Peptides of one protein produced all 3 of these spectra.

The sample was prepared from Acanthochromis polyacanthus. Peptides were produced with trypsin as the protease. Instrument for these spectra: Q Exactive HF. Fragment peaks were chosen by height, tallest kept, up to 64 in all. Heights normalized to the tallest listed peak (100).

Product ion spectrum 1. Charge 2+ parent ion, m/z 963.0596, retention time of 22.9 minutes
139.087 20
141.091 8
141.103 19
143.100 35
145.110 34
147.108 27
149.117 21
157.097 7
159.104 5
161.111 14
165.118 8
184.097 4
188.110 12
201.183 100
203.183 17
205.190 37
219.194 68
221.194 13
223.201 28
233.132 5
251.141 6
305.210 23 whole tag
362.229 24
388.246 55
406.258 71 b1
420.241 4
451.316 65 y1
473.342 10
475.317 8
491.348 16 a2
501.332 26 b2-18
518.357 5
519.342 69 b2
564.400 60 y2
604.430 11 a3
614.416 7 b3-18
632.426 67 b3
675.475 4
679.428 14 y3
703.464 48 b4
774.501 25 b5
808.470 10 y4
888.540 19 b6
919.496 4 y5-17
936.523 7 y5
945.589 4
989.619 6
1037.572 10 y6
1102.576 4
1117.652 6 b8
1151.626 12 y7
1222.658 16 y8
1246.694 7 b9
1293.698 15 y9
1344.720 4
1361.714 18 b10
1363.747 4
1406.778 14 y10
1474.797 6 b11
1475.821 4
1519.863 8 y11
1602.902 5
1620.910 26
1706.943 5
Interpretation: (+304.21)-TILAANTQEDLK(+304.21) (confident)

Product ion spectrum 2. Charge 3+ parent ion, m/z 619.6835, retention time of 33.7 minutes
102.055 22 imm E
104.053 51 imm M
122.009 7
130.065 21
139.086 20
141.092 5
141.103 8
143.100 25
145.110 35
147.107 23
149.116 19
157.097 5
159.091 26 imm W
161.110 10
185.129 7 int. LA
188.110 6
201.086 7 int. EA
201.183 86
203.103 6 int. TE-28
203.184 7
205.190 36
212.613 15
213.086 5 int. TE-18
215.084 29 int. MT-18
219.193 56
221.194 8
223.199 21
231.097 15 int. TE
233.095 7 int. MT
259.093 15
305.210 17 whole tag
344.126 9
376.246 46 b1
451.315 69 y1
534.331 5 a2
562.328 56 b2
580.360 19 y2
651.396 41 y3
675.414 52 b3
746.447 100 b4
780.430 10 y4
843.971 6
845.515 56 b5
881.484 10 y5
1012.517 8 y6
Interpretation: (+304.21)-AWLAVMTEAEK(+304.21) (confident)

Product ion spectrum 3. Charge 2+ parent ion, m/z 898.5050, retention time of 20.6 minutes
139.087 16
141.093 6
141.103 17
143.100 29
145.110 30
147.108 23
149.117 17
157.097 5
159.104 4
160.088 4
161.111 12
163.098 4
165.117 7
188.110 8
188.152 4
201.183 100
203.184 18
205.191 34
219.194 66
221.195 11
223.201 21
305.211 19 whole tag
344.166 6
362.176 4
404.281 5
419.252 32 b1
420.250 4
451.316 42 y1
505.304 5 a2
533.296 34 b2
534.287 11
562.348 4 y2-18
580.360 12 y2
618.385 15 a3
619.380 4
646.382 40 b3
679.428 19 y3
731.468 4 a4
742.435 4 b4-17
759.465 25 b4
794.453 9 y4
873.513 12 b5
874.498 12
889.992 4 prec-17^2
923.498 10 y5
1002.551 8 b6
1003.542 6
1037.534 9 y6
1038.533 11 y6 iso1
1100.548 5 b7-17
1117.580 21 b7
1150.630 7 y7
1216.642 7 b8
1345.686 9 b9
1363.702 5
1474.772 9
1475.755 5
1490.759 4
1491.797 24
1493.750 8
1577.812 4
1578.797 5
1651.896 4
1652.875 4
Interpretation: (+304.21)-NNLLNEDVEK(+304.21) (confident)

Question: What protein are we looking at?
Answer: Protein kinase C and casein kinase substrate in neurons 1a (A0A3Q1F9L7).

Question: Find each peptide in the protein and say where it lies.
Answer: AWLAVMTEAEK (82-92), NNLLNEDVEK (102-111), TILAANTQEDLK (273-284).

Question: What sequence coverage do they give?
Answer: The coverage comes to 33 of 439 residues, or 8%.